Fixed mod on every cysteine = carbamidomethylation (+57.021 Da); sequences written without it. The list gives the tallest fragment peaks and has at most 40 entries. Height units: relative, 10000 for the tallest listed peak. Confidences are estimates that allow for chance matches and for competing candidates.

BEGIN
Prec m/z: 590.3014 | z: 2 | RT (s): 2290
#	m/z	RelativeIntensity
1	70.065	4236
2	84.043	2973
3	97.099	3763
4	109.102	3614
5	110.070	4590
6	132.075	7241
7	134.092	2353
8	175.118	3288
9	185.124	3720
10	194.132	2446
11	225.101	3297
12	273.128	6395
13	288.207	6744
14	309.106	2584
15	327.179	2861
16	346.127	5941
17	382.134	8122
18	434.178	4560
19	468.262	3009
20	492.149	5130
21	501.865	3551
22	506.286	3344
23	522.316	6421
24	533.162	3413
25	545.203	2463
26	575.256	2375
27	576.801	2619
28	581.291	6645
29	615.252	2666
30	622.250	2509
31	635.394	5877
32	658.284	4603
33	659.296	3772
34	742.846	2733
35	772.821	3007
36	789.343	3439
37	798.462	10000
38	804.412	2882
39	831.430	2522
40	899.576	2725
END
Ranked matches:
1. [+27.9949]-TDHYLPIHR 0.65
2. T[+27.9949]DHYLPIHR 0.20
Same sequence; the site is what is uncertain.
From protein: ATP synthase subunit beta (L484_025862, W9R2H6)
Protein positions: 184-192
Measured neutral mass: 1178.588 Da
Peak identities (first sequence): 70.07 [imm. P], 110.07 [imm. H], 175.12 [y1], 382.13 [b3], 468.26 [y7^2], 522.32 [y4], 545.20 [b4], 581.29 [precursor-H2O^2], 635.39 [y5], 658.28 [b5], 798.46 [y6]

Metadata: The biological material was derived from Morus alba. Recorded for this sample: material: suspension culture cells; extract: total protein, phenol extraction, tryptic digest; time: 72 h. The protease used was trypsin. The instrument was 6550 iFunnel Q-TOF LC/MS, and the fragmentation method was CID.